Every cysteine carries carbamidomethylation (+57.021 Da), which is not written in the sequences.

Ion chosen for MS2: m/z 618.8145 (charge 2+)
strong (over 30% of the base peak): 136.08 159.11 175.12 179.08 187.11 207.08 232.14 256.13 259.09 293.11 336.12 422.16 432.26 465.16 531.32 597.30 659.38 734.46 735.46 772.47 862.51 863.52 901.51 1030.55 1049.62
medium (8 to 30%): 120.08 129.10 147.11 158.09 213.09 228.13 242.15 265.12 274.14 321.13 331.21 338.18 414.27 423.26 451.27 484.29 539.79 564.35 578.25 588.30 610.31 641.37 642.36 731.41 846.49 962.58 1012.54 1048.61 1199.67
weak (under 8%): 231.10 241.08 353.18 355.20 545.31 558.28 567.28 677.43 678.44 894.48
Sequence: [Carbamyl]-YEELQVTVGR
Match probability: 90%
Lower-ranked matches: -
Modifications: carbamylation on the N-terminus
Chemical formula: C53H85N15O19
Calculated monoisotopic mass: 1235.6146 Da
Explained intensity: 53%
Protein: Keratin, type II cytoskeletal 2 epidermal (KRT2, P35908)
Residues: 375-384
Organism: Homo sapiens
Neutral mass: 1235.614 Da
Assignments:
659.38  y6
179.08  a1
432.26  y4
207.08  b1
136.08  imm. Y
531.32  y5
901.51  y8
772.47  y7
465.16  b3
336.12  b2
1030.55  y9
232.14  y2
259.09  EE internal
175.12  y1
331.21  y3
642.36  y6-17
578.25  b4
610.31  p-17^2
242.15  LQ internal
1012.54  y9-18
641.37  y6-18
158.09  y1-17
228.13  QV internal
241.08  EE-18 internal
231.10  EE-28 internal

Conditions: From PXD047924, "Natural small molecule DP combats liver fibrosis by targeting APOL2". The material is from Homo sapiens. The sample: strain: LX-2; material: hepatic stellate cells (live-cell labeling); comparison: 20 µM DP-PT probe versus 20 µM DP-PT probe plus 100 µM DP. The protease used was trypsin. The peptide ions were fragmented by HCD; the mass spectrometer was Q Exactive.